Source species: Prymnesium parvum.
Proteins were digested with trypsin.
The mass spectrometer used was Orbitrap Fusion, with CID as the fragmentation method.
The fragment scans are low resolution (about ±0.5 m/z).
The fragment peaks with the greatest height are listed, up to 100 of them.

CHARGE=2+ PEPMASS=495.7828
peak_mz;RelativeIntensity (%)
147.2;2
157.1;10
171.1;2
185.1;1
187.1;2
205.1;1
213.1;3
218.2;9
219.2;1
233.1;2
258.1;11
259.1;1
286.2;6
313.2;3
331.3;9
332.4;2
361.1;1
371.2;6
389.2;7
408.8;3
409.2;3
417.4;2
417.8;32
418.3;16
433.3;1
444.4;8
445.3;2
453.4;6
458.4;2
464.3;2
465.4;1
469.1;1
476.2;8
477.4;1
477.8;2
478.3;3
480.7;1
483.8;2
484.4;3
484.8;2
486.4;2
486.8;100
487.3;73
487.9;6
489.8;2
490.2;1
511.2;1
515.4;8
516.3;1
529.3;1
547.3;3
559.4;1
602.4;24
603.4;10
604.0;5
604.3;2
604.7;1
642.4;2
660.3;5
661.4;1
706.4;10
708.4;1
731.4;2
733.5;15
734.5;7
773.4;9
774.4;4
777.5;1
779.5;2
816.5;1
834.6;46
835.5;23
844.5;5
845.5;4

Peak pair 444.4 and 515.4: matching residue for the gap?
They sit 71.0 apart, and that matches alanine (A) (residue mass 71.0).

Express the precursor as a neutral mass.
The value is 989.551 Da, the product of (m/z − 1.00728) and 2.

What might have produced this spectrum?
GVTMSALLAK [almost certain]

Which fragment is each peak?
* 147.2 = y1
* 157.1 = b2
* 218.2 = y2
* 258.1 = b3
* 313.2 = y3-H2O
* 331.3 = y3
* 371.2 = b4-H2O
* 389.2 = b4
* 417.8 = y8 2+
* 444.4 = y4
* 445.3 = y4 13C
* 476.2 = b5
* 477.4 = b5 13C
* 486.8 = p-H2O 2+
* 515.4 = y5
* 516.3 = y5 13C
* 547.3 = b6
* 602.4 = y6
* 603.4 = y6 13C
* 660.3 = b7
* 661.4 = b7 13C
* 733.5 = y7
* 734.5 = y7 13C
* 773.4 = b8
* 774.4 = b8 13C
* 834.6 = y8
* 835.5 = y8 13C
* 844.5 = b9
* 845.5 = b9 13C

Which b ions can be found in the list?
b2, b3, b4, b5, b6, b7, b8 and b9.

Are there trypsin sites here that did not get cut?
There are none.

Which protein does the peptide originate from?
Dihydrolipoamide acetyltransferase component of pyruvate dehydrogenase complex (AB1Y20_011740, A0AB34II98), residues 454 to 463.

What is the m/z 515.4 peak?
The annotation at m/z 515.4 is y5, which stands for the last 5 residues (ALLAK), charge 1+.